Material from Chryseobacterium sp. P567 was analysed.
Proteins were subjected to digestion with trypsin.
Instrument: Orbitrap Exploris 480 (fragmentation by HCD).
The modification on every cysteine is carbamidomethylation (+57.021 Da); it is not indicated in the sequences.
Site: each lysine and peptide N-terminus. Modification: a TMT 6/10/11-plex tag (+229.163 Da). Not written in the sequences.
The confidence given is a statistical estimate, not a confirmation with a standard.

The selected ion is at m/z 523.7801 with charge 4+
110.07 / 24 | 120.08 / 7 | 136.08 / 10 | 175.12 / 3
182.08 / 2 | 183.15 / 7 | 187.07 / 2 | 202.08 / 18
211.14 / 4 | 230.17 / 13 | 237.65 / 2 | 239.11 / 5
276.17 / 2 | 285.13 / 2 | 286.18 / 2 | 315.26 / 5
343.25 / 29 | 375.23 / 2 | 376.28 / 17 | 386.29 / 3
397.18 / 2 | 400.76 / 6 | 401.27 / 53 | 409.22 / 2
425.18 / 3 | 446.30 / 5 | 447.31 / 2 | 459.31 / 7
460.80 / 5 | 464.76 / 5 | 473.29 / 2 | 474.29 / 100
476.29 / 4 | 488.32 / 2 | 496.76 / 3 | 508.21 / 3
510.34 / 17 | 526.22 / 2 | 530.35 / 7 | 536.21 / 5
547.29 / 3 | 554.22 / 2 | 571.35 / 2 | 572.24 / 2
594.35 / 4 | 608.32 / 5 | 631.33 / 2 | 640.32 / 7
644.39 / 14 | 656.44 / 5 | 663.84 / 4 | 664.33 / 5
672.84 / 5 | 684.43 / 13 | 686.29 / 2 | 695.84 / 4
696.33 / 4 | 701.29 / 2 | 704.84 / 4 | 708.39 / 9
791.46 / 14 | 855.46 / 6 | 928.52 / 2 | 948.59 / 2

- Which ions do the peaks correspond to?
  {"y1": 376.28, "y3": 594.35, "y4": 708.39, "y5": 855.46, "y6(2+)": 496.76, "y7(2+)": 547.29, "y9(2+)": 640.32, "y10(2+)": 704.84, "b1": 343.25, "b2": 474.29, "b3": 571.35, "b4": 684.43, "y2-64": 459.31, "y3-64": 530.35, "y4-64": 644.39, "y5-64": 791.46, "y6-64": 928.52, "y6-64(2+)": 464.76, "y9-64(2+)": 608.32, "y10-64(2+)": 672.84, "y10-18(2+)": 695.84, "a1": 315.26, "a2": 446.30, "a4": 656.44, "int PL-28": 183.15, "int EG": 187.07, "int PL": 211.14, "int TH": 239.11, "int HF": 285.13, "int GETH": 425.18, "H immonium": 110.07, "F immonium": 120.08, "tag ion": 230.17, "y10-18(2+) M+1": 696.33}

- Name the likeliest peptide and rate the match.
  1. LMPLEGETHFNAM(+15.99)K: very strong, 99%

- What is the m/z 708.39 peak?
  The ion observed at m/z 708.39 is y4. It represents the last 4 residues (NAMK), charge 1+.

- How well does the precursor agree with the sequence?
  The calculated value is m/z 523.7797, and the resulting error is +0.7 ppm.